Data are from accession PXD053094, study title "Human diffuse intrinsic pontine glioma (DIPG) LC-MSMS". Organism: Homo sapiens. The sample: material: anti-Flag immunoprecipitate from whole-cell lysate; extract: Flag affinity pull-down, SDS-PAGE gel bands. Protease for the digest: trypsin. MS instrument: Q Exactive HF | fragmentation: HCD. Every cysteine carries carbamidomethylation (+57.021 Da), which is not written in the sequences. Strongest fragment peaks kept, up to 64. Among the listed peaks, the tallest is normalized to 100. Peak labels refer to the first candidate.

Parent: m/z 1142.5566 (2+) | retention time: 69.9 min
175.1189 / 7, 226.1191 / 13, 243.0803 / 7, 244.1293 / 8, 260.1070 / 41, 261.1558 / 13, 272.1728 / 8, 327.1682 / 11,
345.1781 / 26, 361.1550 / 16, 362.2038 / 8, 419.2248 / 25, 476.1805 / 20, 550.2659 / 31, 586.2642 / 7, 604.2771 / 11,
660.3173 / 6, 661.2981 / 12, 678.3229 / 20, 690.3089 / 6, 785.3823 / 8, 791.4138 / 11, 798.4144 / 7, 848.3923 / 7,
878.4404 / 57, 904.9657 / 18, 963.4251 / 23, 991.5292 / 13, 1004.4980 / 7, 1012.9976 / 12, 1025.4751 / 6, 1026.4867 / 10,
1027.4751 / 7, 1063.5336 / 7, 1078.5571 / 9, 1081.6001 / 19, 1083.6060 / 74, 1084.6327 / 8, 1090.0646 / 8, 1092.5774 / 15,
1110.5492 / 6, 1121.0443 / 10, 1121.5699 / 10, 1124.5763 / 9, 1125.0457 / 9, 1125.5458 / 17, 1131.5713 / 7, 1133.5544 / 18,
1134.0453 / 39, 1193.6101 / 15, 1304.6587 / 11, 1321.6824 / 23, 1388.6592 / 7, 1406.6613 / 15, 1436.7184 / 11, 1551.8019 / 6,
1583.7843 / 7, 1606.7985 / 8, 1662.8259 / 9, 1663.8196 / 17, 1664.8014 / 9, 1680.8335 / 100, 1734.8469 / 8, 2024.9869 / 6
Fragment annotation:
243.0803  b2-NH3+
244.1293  y2-NH3+
260.1070  b2+
261.1558  y2+
345.1781  y3-NH3+
361.1550  b3+
362.2038  y3+
419.2248  y4+
476.1805  b4+
550.2659  y5+
586.2642  b5-H2O+
604.2771  b5+
660.3173  y6-H2O+
661.2981  y6-NH3+
678.3229  y6+
690.3089  internal PFDQTT
791.4138  y7+
848.3923  b7+
878.4404  y8+
904.9657  y16++
963.4251  b8+
991.5292  y9+
1004.4980  y18-NH3++
1012.9976  y18++
1092.5774  y10+
1133.5544  prec-H2O++
1134.0453  prec-NH3++
1193.6101  y11+
1304.6587  y12-NH3+
1321.6824  y12+
1388.6592  b12-H2O+
1406.6613  b12+
1436.7184  y13+
1583.7843  y14+
1606.7985  b14+
1662.8259  y15-H2O+
1663.8196  y15-NH3+
1680.8335  y15+
1734.8469  b15+
2024.9869  y18+
Assignment: MQTDKPFDQTTISLQMGTNK, 99%
Source protein: Calponin-3 (CNN3, Q15417)
Location: 193-212
Species: Homo sapiens
Measured neutral mass: 2283.099 Da
Order not fixed by the main ion series: M1-Q2, N19-K20